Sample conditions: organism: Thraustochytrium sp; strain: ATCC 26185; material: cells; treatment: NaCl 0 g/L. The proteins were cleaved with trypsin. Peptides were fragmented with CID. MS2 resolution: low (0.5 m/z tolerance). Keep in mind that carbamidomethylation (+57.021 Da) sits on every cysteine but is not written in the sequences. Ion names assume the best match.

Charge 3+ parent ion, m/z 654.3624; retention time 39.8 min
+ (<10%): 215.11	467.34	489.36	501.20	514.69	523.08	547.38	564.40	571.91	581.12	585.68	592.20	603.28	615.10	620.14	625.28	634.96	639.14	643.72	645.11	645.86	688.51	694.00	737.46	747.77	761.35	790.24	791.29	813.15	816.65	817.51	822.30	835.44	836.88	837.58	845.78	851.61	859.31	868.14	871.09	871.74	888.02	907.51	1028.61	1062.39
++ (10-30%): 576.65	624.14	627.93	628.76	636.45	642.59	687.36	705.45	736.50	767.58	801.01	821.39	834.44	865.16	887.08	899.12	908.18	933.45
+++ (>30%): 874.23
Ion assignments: 489.36 [y4], 705.45 [y6 +ES], 834.44 [y7 +E], 933.45 [y8 +V], 767.58 [y13++], 845.78 [y15++ +GV], 874.23 [y16++ +G], 215.11 [b2 +TL], 1028.61 [b10], 801.01 [b15++], 851.61 [b16++ +T], 908.18 [b17++ +I], 687.36 [y6-H2O], 865.16 [y16-H2O++], 899.12 [b17-H2O++], 688.51 [y6-H2O isotope], 835.44 [y7 isotope]
Ranking:
1) TLGGVKFPVEVEESQTIK - 0.99
Calculated mass: 1960.0517 Da
Intensity explained: 45%
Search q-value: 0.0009
Observed mass: 1960.065 Da